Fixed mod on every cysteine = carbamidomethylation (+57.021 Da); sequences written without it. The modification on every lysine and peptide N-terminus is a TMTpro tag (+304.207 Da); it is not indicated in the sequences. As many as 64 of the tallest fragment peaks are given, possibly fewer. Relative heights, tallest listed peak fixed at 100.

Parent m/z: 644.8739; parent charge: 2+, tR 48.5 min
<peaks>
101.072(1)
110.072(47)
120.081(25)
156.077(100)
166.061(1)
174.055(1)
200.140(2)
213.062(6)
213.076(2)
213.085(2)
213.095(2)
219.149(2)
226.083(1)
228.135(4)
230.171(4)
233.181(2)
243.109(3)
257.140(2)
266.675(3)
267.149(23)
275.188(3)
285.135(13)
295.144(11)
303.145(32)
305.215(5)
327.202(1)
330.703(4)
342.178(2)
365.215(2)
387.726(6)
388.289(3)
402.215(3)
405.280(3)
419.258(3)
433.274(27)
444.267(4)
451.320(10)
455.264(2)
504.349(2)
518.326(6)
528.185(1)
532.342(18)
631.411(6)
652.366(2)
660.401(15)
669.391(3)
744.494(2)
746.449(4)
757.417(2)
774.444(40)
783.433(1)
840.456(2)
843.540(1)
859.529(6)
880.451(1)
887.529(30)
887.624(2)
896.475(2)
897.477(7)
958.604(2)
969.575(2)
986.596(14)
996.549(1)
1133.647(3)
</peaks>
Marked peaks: 156.08 y1 +H | 303.15 y2 +F | 402.22 y3 +V | 433.27 b1 +Q | 532.34 b2 +V | 660.40 b3 +Q | 774.44 b4 +N | 887.53 b5 +L | 986.60 b6 +V | 285.14 y2-H2O | 757.42 b4-NH3 | 969.58 b6-NH3 | 405.28 a1 | 504.35 a2 | 746.45 a4 | 859.53 a5 | 958.60 a6 | 200.14 internal-VQ-CO | 228.14 internal-VQ | 243.11 internal-QN | 327.20 internal-NLV | 342.18 internal-VQN | 455.26 internal-VQNL | 101.07 imm(Q) | 110.07 imm(H) | 120.08 imm(F) | 305.22 whole tag
Best candidate: QVQNLVFH
Confidence: 0.99
Calculated mass: 1287.7260 Da | Error: +5.6 ppm | Matched intensity: 74% | Bonds covered: 7 of 7 | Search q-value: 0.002 | Protein: Elongator complex protein 2 (ELP2, Q6IA86) | Precursor neutral mass: 1287.733 Da | Peptide ends: one end was not made by the enzyme | Order not fixed by the main ion series: none

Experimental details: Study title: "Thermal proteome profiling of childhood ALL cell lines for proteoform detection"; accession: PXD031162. The material is from Homo sapiens. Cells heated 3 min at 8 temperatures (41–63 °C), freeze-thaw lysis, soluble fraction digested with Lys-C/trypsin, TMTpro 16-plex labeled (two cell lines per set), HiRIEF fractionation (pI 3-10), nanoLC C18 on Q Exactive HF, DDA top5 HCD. Conditions of this sample: material: cells; health: childhood B cell precursor acute lymphoblastic leukemia; extract: soluble protein after heat treatment; fraction: 55. Proteolytic enzyme: trypsin. Acquisition: HCD on Q Exactive HF.